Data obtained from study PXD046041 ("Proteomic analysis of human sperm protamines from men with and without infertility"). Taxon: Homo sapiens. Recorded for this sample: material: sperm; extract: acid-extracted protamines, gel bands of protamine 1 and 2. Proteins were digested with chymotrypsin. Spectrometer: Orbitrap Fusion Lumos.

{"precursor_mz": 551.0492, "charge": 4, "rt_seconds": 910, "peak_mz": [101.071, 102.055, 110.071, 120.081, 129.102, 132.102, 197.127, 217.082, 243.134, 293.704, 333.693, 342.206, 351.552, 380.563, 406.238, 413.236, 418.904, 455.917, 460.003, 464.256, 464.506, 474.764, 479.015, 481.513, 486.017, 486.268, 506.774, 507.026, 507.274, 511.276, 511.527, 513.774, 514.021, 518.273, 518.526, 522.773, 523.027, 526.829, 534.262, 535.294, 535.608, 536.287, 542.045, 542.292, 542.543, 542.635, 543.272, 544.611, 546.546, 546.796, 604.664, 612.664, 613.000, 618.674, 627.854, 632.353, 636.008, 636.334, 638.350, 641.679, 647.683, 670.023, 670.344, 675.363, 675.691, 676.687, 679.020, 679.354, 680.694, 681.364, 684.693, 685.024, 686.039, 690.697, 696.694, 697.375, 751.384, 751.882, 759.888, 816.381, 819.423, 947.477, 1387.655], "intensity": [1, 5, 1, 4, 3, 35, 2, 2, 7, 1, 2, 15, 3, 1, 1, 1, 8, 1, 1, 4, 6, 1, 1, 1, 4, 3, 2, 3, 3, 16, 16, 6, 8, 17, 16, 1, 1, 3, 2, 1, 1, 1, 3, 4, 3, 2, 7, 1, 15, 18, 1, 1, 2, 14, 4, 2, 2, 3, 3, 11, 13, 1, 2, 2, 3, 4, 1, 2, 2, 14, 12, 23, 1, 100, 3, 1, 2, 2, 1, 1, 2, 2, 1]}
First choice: RRRVDQLKSDQSRLDSEL
Reliability: secure
PTMs: none
Chemical formula: C89H157N33O32
Bond coverage: 10 of 17
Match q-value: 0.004
Observed mass: 2200.168 Da
Fragment annotation:
y1 132.10
y7 819.42
y8 947.48
y13 2+ 759.89
b5 2+ 342.21
b6 2+ 406.24
b8 2+ 526.83
b8 3+ 351.55
b9 3+ 380.56
b10 2+ 627.85
b10 3+ 418.90
b13 3+ 542.64
b15 3+ 618.67
b16 3+ 647.68
b17 3+ 690.70
y2-H2O 243.13
y13-NH3 2+ 751.38
b5-NH3 2+ 333.69
precursor-H2O 4+ 546.55
precursor-NH3 4+ 546.80
internal SE 217.08
imm. Q 101.07
imm. E 102.06
y13-NH3 2+ iso1 751.88